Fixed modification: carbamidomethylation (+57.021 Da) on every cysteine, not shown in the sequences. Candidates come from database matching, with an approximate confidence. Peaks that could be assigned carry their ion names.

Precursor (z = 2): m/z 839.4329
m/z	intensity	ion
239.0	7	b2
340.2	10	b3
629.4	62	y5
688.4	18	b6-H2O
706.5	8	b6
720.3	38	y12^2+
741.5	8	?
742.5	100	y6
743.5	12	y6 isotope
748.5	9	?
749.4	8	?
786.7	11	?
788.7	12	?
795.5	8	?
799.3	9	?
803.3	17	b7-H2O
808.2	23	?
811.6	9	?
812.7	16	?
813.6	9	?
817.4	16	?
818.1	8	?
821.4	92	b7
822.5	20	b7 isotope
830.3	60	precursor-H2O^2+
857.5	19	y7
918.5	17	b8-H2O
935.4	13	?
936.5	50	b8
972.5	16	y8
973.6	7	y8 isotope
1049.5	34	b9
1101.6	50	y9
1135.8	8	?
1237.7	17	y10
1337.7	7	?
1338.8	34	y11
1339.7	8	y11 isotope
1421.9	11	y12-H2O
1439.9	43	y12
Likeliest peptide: THTTK(+8.01)EDDIPSFIR(+10.01)
Probability correct: 0.99
Formula: C60[13C]12H114N14[15N]6O25; Precursor error: +1.4 ppm; Share of listed intensity explained: 81%; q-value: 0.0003; Order not fixed by the main ion series: T1-H2, P10-R14

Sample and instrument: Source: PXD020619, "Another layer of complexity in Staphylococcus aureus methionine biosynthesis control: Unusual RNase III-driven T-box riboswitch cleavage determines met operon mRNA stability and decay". Taxon: Staphylococcus aureus subsp. aureus str. Newman. Digestion enzyme: trypsin. The spectra were recorded with CID fragmentation. The fragment scans are low resolution (about ±0.5 m/z).